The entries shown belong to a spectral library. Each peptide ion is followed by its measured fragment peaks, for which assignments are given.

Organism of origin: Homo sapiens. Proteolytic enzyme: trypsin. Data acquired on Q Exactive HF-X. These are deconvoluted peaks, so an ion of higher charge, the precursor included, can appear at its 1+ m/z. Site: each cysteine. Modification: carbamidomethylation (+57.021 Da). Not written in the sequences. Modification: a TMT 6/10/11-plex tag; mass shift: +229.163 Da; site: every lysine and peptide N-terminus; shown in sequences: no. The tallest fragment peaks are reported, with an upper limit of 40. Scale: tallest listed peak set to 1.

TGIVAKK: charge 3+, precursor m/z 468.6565
110.07 0.31
120.08 0.07
155.13 0.04
156.12 0.04
173.15 0.07
175.12 0.09
176.16 0.05
186.15 0.06
188.16 0.06
230.17 0.96 [whole tag]
248.18 0.48
303.22 0.05 [a1]
331.22 0.06 [b1]
376.28 0.28 [y1]
388.24 0.07 [b2]
473.33 0.12 [a3]
487.31 0.04
501.32 0.10 [b3]
504.34 0.07
515.30 0.16
600.39 0.07 [b4]
647.45 0.04
671.43 0.04 [b5]
771.50 0.04
804.57 0.08 [y3]
872.56 0.17
903.64 0.11 [y4]
981.63 0.04
1009.62 0.05
1017.67 0.05
1018.67 0.07
1046.70 0.06
1073.75 0.15 [y6]
1089.71 0.20
1093.73 0.11
1095.72 0.11
1174.80 0.14
1228.81 0.06
1245.83 0.47
1248.84 1.00
Assignment confidence: secure, 99%

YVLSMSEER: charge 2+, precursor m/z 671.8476
110.07 0.23
112.09 0.06 [imm(R-NH3)]
115.09 0.05
116.07 0.06
136.08 0.13 [imm(Y)]
158.09 0.08 [y1-NH3]
173.15 0.06
175.12 0.45 [y1]
176.16 0.05
185.09 0.05
186.15 0.06
188.16 0.09
230.17 1.00 [whole tag]
233.13 0.08
261.13 0.10
273.21 0.10
284.16 0.05
301.21 0.06
301.24 0.06
304.16 0.12 [y2]
344.21 0.05
345.20 0.07
360.19 0.06
376.28 0.12
393.23 0.10 [b1]
441.25 0.09
457.30 0.05
458.27 0.18
492.30 0.08 [b2]
571.36 0.05
587.34 0.17
601.33 0.05
605.39 0.05 [b3]
658.41 0.05
687.41 0.07
692.42 0.06 [b4]
930.54 0.17
1184.56 0.07
1187.57 0.14
1342.69 0.20 [precursor]
Assignment confidence: secure, 99%

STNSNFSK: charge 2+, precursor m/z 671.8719
102.06 0.03
110.07 0.13
136.08 0.03
173.15 0.06
175.12 0.08
176.16 0.04
186.15 0.04
188.16 0.05
230.17 0.69 [whole tag]
248.18 0.04
289.21 0.06 [a1]
317.20 0.11 [b1]
376.28 0.14 [y1]
390.26 0.03 [a2]
418.25 0.05 [b2]
463.31 0.13 [y2]
473.33 0.05
532.29 0.06 [b3]
591.33 0.03 [a4]
610.38 0.07 [y3]
619.33 0.04 [b4]
662.87 0.04 [precursor-H2O²⁺]
705.37 0.03 [a5]
724.42 0.05 [y4]
733.37 0.09 [b5]
811.45 0.05 [y5]
852.44 0.05 [a6]
880.44 0.06 [b6]
925.50 0.05 [y6]
967.47 0.04 [b7]
985.48 0.04
1026.54 0.05 [y7]
1113.58 0.06
1160.67 0.04
1170.60 0.14
1184.61 0.20
1187.62 0.37
1298.72 0.03
1325.72 0.10
1342.74 1.00 [precursor]
Assignment confidence: secure, 99%